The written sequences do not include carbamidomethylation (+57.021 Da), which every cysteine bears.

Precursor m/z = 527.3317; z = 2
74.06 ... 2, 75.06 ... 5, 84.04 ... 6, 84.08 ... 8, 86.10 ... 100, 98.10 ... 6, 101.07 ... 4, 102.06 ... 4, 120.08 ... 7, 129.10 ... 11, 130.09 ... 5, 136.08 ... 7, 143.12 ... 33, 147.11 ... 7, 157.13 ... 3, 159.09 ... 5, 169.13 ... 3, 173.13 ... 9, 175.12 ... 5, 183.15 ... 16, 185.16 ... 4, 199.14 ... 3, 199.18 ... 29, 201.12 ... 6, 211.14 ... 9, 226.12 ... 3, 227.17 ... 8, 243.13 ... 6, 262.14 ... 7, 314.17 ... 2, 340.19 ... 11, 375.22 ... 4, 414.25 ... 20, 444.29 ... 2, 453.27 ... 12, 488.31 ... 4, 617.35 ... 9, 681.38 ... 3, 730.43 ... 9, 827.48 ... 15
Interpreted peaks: immonium L/I at 86.10 | a2 at 199.18 | y7^2 at 414.25 | int LP-28 at 183.15 | y7 at 827.48 | int LPLE at 453.27 | y1-18 at 129.10 | int PLE at 340.19 | int LP at 211.14 | y6 at 730.43 | y5 at 617.35 | b2 at 227.17 | immonium K-17 at 84.08 | y1 at 147.11 | y2 at 262.14 | int LE at 243.13 | immonium E-18 at 84.04 | y1-17 at 130.09 | y4 at 488.31 | y3 at 375.22 | immonium E at 102.06 | int PLELID at 681.38
Ranking: {"ILPLELIDK": 0.99}
Elemental formula: C50H88N10O14; Monoisotopic mass: 1052.6481 Da; Matched intensity: 74%; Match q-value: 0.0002; Protein's organism: Phaeodactylum tricornutum; Residues whose order the peaks leave open: none

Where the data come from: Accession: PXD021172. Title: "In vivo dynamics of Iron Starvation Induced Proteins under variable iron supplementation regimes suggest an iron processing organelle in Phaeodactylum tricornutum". Organism of origin: Phaeodactylum tricornutum. Sample conditions: material: cells. Digestion enzyme: trypsin. Which instrument? Q Exactive Plus.